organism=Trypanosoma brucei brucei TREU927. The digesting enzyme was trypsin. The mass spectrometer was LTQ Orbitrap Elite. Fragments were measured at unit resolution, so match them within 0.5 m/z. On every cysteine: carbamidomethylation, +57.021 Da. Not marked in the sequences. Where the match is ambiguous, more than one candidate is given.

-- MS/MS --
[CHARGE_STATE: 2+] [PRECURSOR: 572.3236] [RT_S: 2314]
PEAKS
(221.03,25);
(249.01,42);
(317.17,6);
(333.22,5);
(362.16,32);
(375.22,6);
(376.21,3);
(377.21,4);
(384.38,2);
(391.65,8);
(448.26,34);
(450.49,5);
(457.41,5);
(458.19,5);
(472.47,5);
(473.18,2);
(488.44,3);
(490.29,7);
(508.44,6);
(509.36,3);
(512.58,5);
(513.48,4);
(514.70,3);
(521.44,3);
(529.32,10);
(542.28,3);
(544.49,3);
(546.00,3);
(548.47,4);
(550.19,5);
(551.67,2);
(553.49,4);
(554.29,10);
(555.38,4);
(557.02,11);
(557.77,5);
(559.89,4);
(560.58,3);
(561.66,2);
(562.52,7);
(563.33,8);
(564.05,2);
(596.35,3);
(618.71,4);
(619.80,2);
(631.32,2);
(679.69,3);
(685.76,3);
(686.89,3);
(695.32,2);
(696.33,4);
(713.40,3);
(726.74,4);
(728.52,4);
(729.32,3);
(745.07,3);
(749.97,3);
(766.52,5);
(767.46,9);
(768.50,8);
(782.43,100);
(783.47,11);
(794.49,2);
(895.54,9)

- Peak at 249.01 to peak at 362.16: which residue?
  Gap: 113.15 | Match: leucine or isoleucine (L/I) | Residue mass: 113.08

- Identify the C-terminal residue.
  K = lysine.

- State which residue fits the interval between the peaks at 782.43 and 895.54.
  Gap 113.11: leucine or isoleucine (L/I), residue mass 113.08.

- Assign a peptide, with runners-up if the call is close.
  TFIPGDPVGLK
P(correct): 99%

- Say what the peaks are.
  221.03 is a2+, 249.01 is b2+, 317.17 is y3+, 362.16 is b3+, 448.26 is y9++, 631.32 is b6+, 782.43 is y8+, 783.47 is y8+ M+1, 895.54 is y9+

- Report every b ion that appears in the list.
  b2, b3 and b6.

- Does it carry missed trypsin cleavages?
  There are none.